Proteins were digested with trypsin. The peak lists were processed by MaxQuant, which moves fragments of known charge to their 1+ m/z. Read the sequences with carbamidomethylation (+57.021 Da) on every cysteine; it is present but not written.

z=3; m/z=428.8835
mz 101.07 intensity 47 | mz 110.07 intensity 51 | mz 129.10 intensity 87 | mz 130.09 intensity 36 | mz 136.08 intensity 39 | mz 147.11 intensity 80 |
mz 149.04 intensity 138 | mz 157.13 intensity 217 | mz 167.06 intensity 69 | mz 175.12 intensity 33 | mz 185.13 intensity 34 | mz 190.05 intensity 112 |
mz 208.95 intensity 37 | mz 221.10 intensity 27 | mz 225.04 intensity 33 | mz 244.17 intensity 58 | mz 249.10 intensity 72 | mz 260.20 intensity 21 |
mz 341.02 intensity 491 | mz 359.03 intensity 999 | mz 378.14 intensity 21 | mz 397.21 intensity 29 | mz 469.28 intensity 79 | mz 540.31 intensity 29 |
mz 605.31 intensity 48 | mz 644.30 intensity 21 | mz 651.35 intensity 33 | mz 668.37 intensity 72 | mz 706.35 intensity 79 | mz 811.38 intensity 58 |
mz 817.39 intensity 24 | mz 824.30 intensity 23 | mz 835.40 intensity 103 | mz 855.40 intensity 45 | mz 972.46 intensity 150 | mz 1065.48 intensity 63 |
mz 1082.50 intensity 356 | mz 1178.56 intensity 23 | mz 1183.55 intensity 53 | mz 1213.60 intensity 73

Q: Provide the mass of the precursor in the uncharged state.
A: The expression (m/z − 1.00728) × 3 evaluates to 1283.629 Da.

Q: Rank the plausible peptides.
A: ALQHETGCQIK (99%)

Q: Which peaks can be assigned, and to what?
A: imm. Q (101.07); imm. H (110.07); y(1)-H2O (129.10); y(1)-NH3 (130.09); y(1) (147.11); a(2) (157.13); b(2) (185.13); y(2) (260.20); y(5) (605.31); y(6) (706.35); y(7)-H2O (817.39); y(7) (835.40); y(8) (972.46); y(9)-H2O (1082.50); y(10) (1213.60)

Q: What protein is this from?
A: KH domain-containing protein At4g18375-like (LOC104240439, A0A1U7Y474, Nicotiana sylvestris), residues 340 to 350; it is shared, with other genes numbering 2.

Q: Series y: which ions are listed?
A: y1, y2, y5, y6, y7, y8 and y10.

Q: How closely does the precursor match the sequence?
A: Since the calculated m/z is 428.8837, the error works out to -0.4 ppm.